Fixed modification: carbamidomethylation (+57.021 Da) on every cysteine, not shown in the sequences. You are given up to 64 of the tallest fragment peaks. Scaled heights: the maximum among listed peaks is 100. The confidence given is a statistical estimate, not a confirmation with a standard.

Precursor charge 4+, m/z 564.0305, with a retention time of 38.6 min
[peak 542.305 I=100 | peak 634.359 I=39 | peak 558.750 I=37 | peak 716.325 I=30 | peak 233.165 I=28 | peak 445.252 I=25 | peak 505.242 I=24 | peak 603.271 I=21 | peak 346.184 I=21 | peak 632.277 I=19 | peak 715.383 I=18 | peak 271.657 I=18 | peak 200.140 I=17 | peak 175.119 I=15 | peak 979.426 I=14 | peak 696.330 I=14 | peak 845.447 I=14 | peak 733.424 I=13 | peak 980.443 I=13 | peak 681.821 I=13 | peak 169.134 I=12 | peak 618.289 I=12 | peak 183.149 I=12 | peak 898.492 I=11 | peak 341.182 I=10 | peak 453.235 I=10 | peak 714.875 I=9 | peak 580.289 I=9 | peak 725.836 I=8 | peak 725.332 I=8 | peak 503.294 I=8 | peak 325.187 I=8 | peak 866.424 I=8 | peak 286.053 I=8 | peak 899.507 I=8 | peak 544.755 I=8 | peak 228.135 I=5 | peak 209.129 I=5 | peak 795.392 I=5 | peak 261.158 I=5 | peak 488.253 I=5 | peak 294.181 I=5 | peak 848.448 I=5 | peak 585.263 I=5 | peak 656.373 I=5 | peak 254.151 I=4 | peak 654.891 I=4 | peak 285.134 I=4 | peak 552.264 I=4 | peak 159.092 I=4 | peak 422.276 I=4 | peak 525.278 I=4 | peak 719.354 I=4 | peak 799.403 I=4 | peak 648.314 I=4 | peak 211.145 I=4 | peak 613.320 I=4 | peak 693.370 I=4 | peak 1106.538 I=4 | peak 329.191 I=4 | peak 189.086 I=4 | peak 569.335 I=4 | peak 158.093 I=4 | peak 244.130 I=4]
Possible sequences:
1. TSAKEEDAFHFVSYVPVNGR 99%
Chemical formula: C101H149N27O32
Error: +3.0 ppm
Intensity explained: 45%
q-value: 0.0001
From protein: Ubiquitin carboxyl-terminal hydrolase isozyme L5 (UCHL5, Q9Y5K5)
Protein positions: 155-174
Residues whose order the peaks leave open: T1-S2, A3-F9, Y14-V15, N18-G19
Fragment assignments:
175.119: y1
346.184: y3
445.252: y4
542.305: y5
271.657: y5++
189.086: b2
979.426: b9
558.750: b10++
632.277: b11++
681.821: b12++
725.332: b13++
158.093: y1-NH3
525.278: y5-NH3
795.392: y14-H2O++
716.325: b13-H2O++
200.140: int AK
285.134: int FH
725.836: b13++ M+1

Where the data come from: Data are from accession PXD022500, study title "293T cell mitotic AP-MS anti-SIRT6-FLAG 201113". Sample organism: Homo sapiens. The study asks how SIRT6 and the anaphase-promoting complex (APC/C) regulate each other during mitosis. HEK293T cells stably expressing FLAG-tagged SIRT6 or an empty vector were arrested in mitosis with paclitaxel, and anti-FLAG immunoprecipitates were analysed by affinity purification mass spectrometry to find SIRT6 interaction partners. The protein sample was treated with trypsin for digestion. Spectra from Q Exactive HF, fragmentation method HCD.